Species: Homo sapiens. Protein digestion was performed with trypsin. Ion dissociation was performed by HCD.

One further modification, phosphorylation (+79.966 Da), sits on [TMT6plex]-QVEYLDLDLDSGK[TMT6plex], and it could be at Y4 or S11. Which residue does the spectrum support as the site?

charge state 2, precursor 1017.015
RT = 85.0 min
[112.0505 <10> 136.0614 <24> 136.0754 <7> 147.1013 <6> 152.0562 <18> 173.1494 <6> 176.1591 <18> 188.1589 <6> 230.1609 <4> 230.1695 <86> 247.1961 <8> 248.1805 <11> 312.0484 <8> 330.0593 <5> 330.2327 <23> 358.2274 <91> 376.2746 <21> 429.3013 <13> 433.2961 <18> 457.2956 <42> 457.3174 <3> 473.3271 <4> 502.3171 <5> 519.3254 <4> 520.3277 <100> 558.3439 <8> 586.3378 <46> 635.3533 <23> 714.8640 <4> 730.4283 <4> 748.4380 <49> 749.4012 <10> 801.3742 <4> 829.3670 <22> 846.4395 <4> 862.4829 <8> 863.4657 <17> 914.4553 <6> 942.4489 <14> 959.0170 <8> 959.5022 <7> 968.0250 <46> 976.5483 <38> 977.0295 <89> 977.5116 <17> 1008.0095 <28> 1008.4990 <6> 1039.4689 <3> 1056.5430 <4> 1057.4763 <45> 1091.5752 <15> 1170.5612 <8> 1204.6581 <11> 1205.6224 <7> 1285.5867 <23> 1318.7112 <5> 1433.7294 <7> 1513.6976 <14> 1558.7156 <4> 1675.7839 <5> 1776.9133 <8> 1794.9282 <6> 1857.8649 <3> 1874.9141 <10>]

Compatible with y3 at 520.3277, y5 at 748.4380 and b6 at 1057.4763: Y4. Not compatible: S11. The site of modification is Y4; the peptide is [TMT6plex]-QVEY[Phospho]LDLDLDSGK[TMT6plex].

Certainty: confident
Fragment ions: y3 520.3277; b1 358.2274; intact tag 230.1695; y5 748.4380; b3 586.3378; prec-H3PO4(2+) 968.0250; b6 1057.4763; b2 457.2956; y7 976.5483; prec-H2O(2+) 1008.0095; b8 1285.5867; y4 635.3533; a1 330.2327; b4 829.3670; y1 376.2746; y2 433.2961; y6 863.4657; y8 1091.5752; b10 1513.6976; b5 942.4489; a2 429.3013; y9 1204.6581; a3 558.3439; b7 1170.5612; Imm-Y 136.0754; a5 914.4553; prec-NH3(2+) 1008.4990; y3-H2O 502.3171; y12 1675.7839; y6-NH3 846.4395; y5-H2O 730.4283; y11-H2O 1558.7156; a4 801.3742; b6-H2O 1039.4689